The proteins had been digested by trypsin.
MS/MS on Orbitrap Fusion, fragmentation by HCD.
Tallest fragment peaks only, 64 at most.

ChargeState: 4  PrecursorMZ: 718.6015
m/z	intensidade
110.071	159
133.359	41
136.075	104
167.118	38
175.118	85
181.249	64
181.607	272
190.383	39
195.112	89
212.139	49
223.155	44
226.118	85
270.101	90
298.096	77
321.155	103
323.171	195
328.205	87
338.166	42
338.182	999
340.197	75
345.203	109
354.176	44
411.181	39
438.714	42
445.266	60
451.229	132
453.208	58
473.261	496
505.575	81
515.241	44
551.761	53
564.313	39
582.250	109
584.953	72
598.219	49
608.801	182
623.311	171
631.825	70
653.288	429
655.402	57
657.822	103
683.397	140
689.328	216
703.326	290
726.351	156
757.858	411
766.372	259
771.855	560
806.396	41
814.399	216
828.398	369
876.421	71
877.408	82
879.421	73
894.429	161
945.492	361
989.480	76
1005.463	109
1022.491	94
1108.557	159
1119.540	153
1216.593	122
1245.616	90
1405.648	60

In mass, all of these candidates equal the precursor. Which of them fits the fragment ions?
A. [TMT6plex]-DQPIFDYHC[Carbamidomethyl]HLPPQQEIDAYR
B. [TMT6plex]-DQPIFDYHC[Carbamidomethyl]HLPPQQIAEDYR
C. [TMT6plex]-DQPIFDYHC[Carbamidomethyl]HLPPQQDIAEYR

Answer: B, [TMT6plex]-DQPIFDYHC[Carbamidomethyl]HLPPQQIAEDYR. A count of matched b and y ions gives 21 for A, 24 for B and 21 for C.

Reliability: near certain
Assignments:
immonium H 110.071
immonium Y 136.075
int(PP-28) 167.118
y1 175.118
int(PP) 195.112
int(QP) 226.118
int(HC[Carbamidomethyl]-28) 270.101
int(HC[Carbamidomethyl]) 298.096
y2-17 321.155
int(PPQ) 323.171
y2 338.182
b1 345.203
int(PQQ) 354.176
int(C[Carbamidomethyl]HL) 411.181
y7-18^2 438.714
a2 445.266
int(PPQQ) 451.229
y3 453.208
b2 473.261
y9-17^2 551.761
int(PPQQI) 564.313
y4 582.250
b12^3 584.953
int(YHC[Carbamidomethyl]H) 598.219
y10^2 608.801
b8^2 623.311
y5 653.288
a4 655.402
b4 683.397
b9^2 703.326
y6 766.372
b10^2 771.855
b11^2 828.398
y7-18 876.421
y7-17 877.408
y7 894.429
b6 945.492
b14^2 989.480
y8-17 1005.463
y8 1022.491
b7 1108.557
y9 1119.540
y10 1216.593
b8 1245.616
b9 1405.648